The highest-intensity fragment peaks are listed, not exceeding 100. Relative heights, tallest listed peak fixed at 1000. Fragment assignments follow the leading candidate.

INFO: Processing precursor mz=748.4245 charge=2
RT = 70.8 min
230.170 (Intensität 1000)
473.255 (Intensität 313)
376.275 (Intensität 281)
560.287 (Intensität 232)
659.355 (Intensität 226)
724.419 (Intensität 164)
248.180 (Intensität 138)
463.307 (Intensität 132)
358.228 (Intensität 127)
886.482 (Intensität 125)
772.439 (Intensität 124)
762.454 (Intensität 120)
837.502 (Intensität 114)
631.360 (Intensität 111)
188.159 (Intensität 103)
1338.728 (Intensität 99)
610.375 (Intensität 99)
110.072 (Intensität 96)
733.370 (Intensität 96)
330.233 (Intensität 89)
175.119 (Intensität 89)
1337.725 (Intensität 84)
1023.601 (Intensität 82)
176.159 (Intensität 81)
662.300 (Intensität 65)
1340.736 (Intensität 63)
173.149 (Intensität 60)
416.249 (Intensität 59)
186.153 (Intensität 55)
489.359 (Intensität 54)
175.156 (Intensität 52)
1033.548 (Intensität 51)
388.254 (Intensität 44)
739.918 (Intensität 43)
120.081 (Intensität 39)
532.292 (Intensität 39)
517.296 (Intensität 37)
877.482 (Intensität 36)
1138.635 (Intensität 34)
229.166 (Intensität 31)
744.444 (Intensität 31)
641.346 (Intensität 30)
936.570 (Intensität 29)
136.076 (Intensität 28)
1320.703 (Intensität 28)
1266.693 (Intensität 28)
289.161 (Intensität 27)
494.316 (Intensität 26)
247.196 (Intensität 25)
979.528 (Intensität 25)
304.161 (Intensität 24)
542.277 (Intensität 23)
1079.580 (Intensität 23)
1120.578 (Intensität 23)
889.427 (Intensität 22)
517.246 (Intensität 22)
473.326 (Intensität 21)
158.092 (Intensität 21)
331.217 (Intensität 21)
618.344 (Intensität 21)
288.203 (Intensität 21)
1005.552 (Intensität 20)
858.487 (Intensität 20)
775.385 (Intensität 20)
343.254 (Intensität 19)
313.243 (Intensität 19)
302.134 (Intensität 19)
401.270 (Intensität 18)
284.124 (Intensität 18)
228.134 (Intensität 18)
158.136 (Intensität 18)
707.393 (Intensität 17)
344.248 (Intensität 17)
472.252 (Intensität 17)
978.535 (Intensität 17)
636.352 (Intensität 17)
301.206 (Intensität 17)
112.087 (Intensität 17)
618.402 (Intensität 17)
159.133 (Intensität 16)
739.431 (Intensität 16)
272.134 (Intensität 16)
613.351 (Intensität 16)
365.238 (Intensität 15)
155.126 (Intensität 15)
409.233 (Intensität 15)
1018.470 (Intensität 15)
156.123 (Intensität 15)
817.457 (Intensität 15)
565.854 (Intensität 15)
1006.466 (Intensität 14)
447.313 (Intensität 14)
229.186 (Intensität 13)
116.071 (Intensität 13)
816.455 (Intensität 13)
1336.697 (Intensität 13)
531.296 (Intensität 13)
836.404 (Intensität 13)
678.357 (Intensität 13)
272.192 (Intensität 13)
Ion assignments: 120.081 is imm. F; 228.134 is int. IN; 230.170 is tag ion; 284.124 is int. DSV-H2O; 302.134 is int. DSV; 330.233 is a1; 358.228 is b1; 376.275 is y1; 463.307 is y2; 473.255 is b2; 532.292 is a3; 542.277 is b3-H2O; 560.287 is b3; 610.375 is y3; 631.360 is a4; 641.346 is b4-H2O; 659.355 is b4; 707.393 is y4-NH3; 724.419 is y4; 739.431 is parent-H2O++; 739.918 is parent-NH3++; 744.444 is a5; 772.439 is b5; 837.502 is y5; 858.487 is a6; 886.482 is b6; 936.570 is y6; 1005.552 is a7; 1023.601 is y7; 1033.548 is b7; 1120.578 is b8; 1138.635 is y8
Best candidate: [TMT6plex]-QDSVINFSK[TMT6plex]
How sure: secure
PTMs: a TMT 6/10/11-plex tag on the N-terminus and a TMT 6/10/11-plex tag on K9
Calculated mass: 1494.8448 Da
Species: Equus caballus

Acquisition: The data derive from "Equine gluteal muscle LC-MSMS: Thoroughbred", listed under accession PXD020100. Biological source: Equus caballus. Recorded for this sample: strain: Thoroughbred; material: gluteus medius muscle; mixed groups: 5 RER-susceptible and 5 control horses in one TMT11 multiplex. Proteolysis was carried out with trypsin. Data acquired on Q Exactive HF.